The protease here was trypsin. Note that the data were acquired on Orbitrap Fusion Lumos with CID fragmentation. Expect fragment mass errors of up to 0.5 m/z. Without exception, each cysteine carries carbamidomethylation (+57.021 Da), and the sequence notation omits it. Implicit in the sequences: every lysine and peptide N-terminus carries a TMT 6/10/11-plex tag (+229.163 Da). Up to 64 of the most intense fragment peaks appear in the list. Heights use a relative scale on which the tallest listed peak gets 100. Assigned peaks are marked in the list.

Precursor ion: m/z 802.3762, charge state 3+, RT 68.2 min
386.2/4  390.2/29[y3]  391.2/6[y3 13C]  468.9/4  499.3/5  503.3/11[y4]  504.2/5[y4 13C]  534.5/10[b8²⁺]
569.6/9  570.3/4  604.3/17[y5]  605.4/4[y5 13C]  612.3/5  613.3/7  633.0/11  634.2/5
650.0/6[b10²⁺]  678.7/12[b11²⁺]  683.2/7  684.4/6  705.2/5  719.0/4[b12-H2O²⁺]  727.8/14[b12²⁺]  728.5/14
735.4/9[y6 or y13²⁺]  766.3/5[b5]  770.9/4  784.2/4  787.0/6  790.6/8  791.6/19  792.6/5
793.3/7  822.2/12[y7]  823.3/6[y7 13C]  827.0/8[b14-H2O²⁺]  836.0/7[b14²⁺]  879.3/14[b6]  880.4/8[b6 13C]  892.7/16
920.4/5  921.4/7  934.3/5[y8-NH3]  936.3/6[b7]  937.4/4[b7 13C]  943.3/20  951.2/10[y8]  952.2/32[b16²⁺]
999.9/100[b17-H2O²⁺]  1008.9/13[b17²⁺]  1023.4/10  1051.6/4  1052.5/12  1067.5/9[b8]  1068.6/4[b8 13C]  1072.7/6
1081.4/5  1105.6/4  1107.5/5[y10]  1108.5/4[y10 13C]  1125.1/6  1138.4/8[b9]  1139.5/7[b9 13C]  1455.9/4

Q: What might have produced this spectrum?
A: NGSYDIGMACGVESMTLSQR - 0.99

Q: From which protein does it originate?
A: 3-ketoacyl-CoA thiolase B, peroxisomal (Acaa1b, Q8VCH0), residues 139 to 158.